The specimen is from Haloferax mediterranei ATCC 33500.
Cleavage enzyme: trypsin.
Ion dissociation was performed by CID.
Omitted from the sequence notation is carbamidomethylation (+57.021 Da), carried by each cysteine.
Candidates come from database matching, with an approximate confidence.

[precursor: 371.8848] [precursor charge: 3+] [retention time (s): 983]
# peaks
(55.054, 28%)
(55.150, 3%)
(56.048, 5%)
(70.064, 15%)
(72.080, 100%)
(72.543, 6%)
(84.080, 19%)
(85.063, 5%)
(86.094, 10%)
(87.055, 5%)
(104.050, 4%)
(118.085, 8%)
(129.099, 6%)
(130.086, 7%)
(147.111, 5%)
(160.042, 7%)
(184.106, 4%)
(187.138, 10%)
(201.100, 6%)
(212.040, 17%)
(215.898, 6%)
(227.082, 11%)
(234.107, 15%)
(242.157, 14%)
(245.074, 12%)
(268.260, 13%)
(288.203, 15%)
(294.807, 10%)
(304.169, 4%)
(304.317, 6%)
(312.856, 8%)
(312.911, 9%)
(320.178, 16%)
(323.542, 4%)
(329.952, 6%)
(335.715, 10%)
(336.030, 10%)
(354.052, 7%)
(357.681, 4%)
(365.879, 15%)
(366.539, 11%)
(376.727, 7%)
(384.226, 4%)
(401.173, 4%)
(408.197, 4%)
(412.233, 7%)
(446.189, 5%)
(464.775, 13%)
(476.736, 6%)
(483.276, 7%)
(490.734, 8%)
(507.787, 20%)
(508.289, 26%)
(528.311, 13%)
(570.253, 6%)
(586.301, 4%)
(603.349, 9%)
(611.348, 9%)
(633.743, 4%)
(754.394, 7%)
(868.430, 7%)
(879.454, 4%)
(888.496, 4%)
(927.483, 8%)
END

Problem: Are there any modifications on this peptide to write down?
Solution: No, nothing to report.

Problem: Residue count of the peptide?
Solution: 10 amino acid residues.

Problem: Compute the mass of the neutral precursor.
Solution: By the relation M = (m/z − 1.00728) × 3, M is 1112.633 Da.

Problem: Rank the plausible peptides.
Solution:
1) VSRPAQLTNK	98%

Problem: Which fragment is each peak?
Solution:
ion	m/z
Imm-P	70.064
Imm-V	72.080
Imm-K-NH3	84.080
Imm-L/I	86.094
Imm-N	87.055
y1-NH3	130.086
y1	147.111
b6(2+)	320.178
p-H2O(3+)	365.879
b7(2+)	376.727
y9(2+)	507.787
y5	603.349